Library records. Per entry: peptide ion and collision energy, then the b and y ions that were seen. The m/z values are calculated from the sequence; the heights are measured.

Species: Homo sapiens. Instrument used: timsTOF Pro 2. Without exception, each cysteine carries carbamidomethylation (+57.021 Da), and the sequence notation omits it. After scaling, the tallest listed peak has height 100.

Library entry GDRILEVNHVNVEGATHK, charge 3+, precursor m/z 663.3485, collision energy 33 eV
284.172	41	y2
392.222	56	b7++
477.754	59	y9++
513.278	23	y5
517.773	100	b9++
546.283	66	y10++
567.307	43	b10++
624.328	41	b11++
642.321	53	y6
673.862	75	b12++
684.367	50	b6
738.384	42	b13++
741.389	16	y7
773.902	41	y14++
783.436	27	b7
830.444	32	y15++
852.937	31	b16++
855.432	37	y8
897.479	5	b8
921.466	30	b17++
954.500	32	y9
1034.538	34	b9
1205.602	9	y11

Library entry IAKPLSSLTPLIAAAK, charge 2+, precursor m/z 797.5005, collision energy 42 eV
289.187	36	y3
313.223	74	b3
360.224	49	y4
410.276	59	b4
473.308	45	y5
523.360	57	b5
610.392	14	b6
683.445	66	y7
697.424	31	b7
784.493	100	y8
810.508	20	b8
897.577	56	y9
911.556	55	b9
984.609	52	y10
1071.641	57	y11
1121.693	18	b11
1184.725	31	y12
1234.777	22	b12
1281.778	51	y13
1305.814	46	b13

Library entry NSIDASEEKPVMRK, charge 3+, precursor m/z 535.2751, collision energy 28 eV
430.193	45	b4
536.251	100	b10++
552.297	71	y9++
587.816	66	y10++
630.376	61	y5
645.330	93	y11++
701.872	38	y12++
745.388	77	y13++
758.471	41	y6
887.513	20	y7
974.443	33	b9
1016.556	25	y8
1103.588	72	y9

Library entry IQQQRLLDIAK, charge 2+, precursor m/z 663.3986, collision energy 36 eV
218.150	26	y2
242.150	21	b2
331.234	23	y3
370.208	15	b3
446.261	22	y4
498.267	15	b4
559.345	23	y5
654.368	24	b5
672.429	11	y6
767.452	17	b6
828.530	19	y7
880.536	17	b7
956.589	20	y8
995.563	100	b8
1084.647	32	y9
1108.647	23	b9
1179.684	29	b10

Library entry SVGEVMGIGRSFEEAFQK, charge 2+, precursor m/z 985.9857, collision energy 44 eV
422.240	9	y3
472.240	14	b5
493.277	10	y4
622.320	9	y5
751.362	9	y6
985.463	12	y8
986.509	100	b10
1141.564	9	y9
1198.585	6	y10
1349.652	10	b13
1368.691	8	y12
1478.694	11	b14
1549.732	7	b15

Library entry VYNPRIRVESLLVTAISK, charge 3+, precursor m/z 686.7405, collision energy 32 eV
234.145	48	y2
263.139	30	b2
347.229	25	y3
377.182	39	b3
519.314	34	y5
564.320	21	b9++
607.836	31	b10++
618.382	34	y6
664.378	43	b11++
714.943	41	y13++
720.920	86	b12++
770.454	27	b13++
820.978	49	b14++
844.550	18	y8
856.496	100	b15++
898.541	42	y16++
899.521	24	b7
913.038	80	b16++
931.582	25	y9
956.554	31	b17++

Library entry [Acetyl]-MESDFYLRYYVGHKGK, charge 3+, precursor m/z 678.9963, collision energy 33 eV
303.101	43	b2
332.229	29	y3
390.133	24	b3
469.288	22	y4
505.160	16	b4
526.310	31	y5
542.742	26	b8++
554.307	28	y9++
610.849	39	y10++
625.378	24	y6
652.228	14	b5
692.380	74	y11++
755.340	22	b11++
765.914	47	y12++
788.441	42	y7
815.292	20	b6
823.428	48	y13++
866.944	42	y14++
916.427	20	b14++
931.465	100	y15++
951.505	26	y8
1084.477	9	b8
1247.540	6	b9

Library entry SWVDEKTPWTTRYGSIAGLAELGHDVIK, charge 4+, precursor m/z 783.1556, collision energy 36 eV
274.119	75	b2
373.187	11	b3
391.232	100	y7++
455.753	92	y8++
488.214	57	b4
491.272	92	y9++
547.814	47	y10++
611.351	58	y5
611.843	57	y12++
617.257	52	b5
668.373	57	y6
668.385	62	y13++
781.457	76	y7
846.399	66	b7
910.499	34	y8
943.452	37	b8
954.468	59	b16++
981.536	82	y9
1018.497	89	b18++
1075.039	59	b19++
1129.531	54	b9
1142.608	77	y21++
1151.642	70	y11
1175.079	59	b21++
1193.132	25	y22++